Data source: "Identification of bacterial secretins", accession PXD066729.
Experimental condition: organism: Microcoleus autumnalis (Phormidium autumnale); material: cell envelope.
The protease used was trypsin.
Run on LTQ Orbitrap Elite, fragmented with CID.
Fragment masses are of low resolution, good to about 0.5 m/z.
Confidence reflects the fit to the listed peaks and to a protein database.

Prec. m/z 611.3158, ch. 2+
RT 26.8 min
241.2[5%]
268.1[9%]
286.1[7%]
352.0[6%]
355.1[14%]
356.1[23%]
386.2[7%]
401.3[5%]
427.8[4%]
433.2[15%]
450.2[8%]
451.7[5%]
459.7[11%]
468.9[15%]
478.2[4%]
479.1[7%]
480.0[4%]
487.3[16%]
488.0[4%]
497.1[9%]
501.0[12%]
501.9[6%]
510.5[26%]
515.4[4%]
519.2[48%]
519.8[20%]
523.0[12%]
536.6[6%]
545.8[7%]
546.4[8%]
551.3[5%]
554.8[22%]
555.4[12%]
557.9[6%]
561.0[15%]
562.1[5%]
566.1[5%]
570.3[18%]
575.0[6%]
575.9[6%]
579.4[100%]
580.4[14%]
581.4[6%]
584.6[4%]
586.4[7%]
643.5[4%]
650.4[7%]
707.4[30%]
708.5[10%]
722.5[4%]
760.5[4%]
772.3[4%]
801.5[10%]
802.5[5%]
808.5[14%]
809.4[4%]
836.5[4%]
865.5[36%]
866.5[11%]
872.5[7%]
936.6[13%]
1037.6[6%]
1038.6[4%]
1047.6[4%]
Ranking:
  IATAGTGAEM[+15.9949]KR [0.99]
Formula: C49H88N16O18S
Error: -1.0 ppm
Explained intensity: 56%
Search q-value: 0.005
Protein match: Lipoprotein (MXAN_2710, Q1D8U6)
Location: 125-136
Observed mass: 1220.617 Da
Stretches of unproven order: M10-K11
Marked peaks:
579.4	y_4
519.2	y_10^2
865.5	y_8
707.4	y_6
510.5	y_10-18^2
554.8	y_11^2
468.9	y_9^2
433.2	y_8^2 or y_3-17
808.5	y_7
580.4	y_4 13C
936.6	y_9
866.5	y_8 13C
708.5	y_6 13C
268.1	b_3-18
450.2	y_3
650.4	y_5
386.2	a_5
1037.6	y_10
643.5	b_8
1047.6	b_11
809.4	y_7 13C
1038.6	y_10 13C
772.3	b_9
515.4	b_6